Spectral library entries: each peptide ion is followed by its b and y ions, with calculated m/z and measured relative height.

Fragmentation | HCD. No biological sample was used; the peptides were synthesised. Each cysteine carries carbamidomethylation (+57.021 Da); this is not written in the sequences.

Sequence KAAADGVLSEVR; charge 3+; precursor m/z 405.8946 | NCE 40
175.119 500 y1+
200.139 30 b2+
271.176 90 b3+
274.187 829 y2+
342.214 150 b4+
403.230 200 y3+
457.241 110 b5+
490.262 999 y4+
514.262 250 b6+
603.346 490 y5+
613.330 150 b7+

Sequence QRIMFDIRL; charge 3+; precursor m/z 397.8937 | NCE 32
132.102 100 y1+
285.167 460 b2+
288.203 559 y2+
398.251 420 b3+
401.287 999 y3+
516.314 549 y4+
529.292 280 b4+
532.308 50 y8++
663.382 220 y5+
794.423 60 y6+

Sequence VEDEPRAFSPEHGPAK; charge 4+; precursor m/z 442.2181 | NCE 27
147.113 193 y1+
218.150 12 y2+
229.118 180 b2+
255.145 144 y5++
315.203 48 y3+
344.145 60 b3+
368.193 289 y7++
372.224 169 y4+
411.709 84 y8++
431.895 349 y12+++
472.727 12 b8++
473.188 24 b4+
474.909 132 y13+++
509.283 156 y5+
513.251 999 y14+++
556.266 602 y15+++
598.812 24 y11++
638.326 96 y6+
647.339 433 y12++
711.860 84 y13++
735.378 241 y7+
822.410 48 y8+

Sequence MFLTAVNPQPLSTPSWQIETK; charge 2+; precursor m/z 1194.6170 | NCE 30
248.160 70 y2+
279.116 300 b2+
377.203 80 y3+
392.200 170 b3+
490.287 130 y4+
493.248 80 b4+
564.285 270 b5+
618.346 160 y5+
645.340 150 y11++
663.353 190 b6+
777.396 60 b7+
806.422 50 y14++
988.510 899 y8+
1002.508 50 b9+
1089.557 230 y9+
1176.589 250 y10+
1386.726 999 y12+
1611.838 559 y14+
1725.881 130 y15+

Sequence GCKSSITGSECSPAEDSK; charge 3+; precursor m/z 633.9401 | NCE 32
147.113 50 y1+
218.059 90 b2+
234.145 280 y2+
317.155 10 b6++
323.656 190 y6++
346.154 40 b3+
349.172 190 y3+
367.172 60 y7++
367.679 60 b7++
396.189 40 b8++
433.186 50 b4+
439.705 30 b9++
447.187 70 y8++
478.214 160 y4+
504.227 20 b10++
511.708 10 y9++
520.218 60 b5+
549.251 150 y5+
555.224 20 y10++
633.302 200 b6+
646.304 999 y6+
733.336 629 y7+
734.350 300 b7+
791.372 90 b8+
841.881 30 y16++
877.354 40 b17++
878.404 80 b9+
893.367 460 y8+
1007.446 60 b10+
1022.410 90 y9+
1109.442 40 y10+
1166.463 70 y11+
1167.477 50 b11+
1254.509 20 b12+
1267.511 10 y12+

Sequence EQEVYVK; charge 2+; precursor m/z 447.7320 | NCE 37
147.113 999 y1+
246.181 689 y2+
258.108 70 b2+
387.151 30 b3+
409.245 609 y3+
508.313 200 y4+
637.356 180 y5+

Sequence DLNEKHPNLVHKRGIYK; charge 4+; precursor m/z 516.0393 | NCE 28
147.113 80 y1+
229.118 130 b2+
310.176 20 y2+
343.161 30 b3+
369.182 30 b6++
442.266 919 y11+++
451.272 30 y7++
472.204 30 b4+
474.730 40 b8++
487.953 40 y12+++
500.806 50 y8++
530.651 90 y13+++
557.348 60 y9++
573.665 90 y14+++
584.660 30 b15+++
611.680 999 y15+++
614.370 80 y10++
639.015 190 b16+++
649.374 20 y16+++
662.896 230 y11++
731.425 100 y12++
737.358 70 b6+
795.473 20 y13++
901.537 10 y7+

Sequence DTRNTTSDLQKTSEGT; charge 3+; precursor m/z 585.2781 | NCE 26
120.066 579 y1+
177.087 421 y2+
217.082 105 b2+
306.130 53 y3+
345.164 158 b6++
375.685 105 y7++
432.227 210 y8++
446.194 579 b8++
487.226 53 b4+
502.736 263 b9++
566.765 105 b10++
588.274 210 b5+
622.304 683 y6+
681.336 158 b12++
689.321 315 b6+
724.852 210 b13++
750.363 736 y7+
776.353 263 b7+
789.374 683 b14++
817.884 315 b15++
863.447 158 y8+
891.380 999 b8+
978.474 105 y9+
1004.464 263 b9+
1065.506 105 y10+
1132.523 263 b10+

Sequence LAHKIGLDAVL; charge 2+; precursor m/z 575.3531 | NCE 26
132.102 80 y1+
185.128 50 b2+
231.170 130 y2+
302.207 10 y3+
322.187 100 b3+
367.240 20 b7++
424.753 100 b8++
450.282 50 b4+
460.272 899 b9++
483.293 320 y9++
509.806 999 b10++
518.811 110 y10++
530.318 20 y5+
563.366 60 b5+
620.388 20 b6+
700.424 20 y7+
733.472 70 b7+
828.519 60 y8+
848.499 60 b8+
919.536 290 b9+
965.578 40 y9+
1018.604 80 b10+

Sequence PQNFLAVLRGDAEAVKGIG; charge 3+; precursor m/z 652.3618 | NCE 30
189.123 170 y2+
226.119 999 b2+
246.145 30 y3+
340.162 290 b3+
374.240 460 y4+
473.308 70 y5+
487.230 220 b4+
520.306 40 b9++
536.791 50 y11++
544.345 60 y6+
593.333 90 y12++
600.314 110 b5+
606.330 120 b11++
641.849 70 b12++
642.867 110 y13++
671.351 60 b6+
678.386 320 y14++
706.370 390 b13++
734.928 270 y15++
741.889 599 b14++
770.420 80 b7+
791.423 260 b15++
808.462 240 y16++
865.483 689 y17++
883.981 130 b17++
916.473 60 y10+
929.513 230 y18++
1096.626 40 b10+
1482.770 40 b14+
1581.838 50 b15+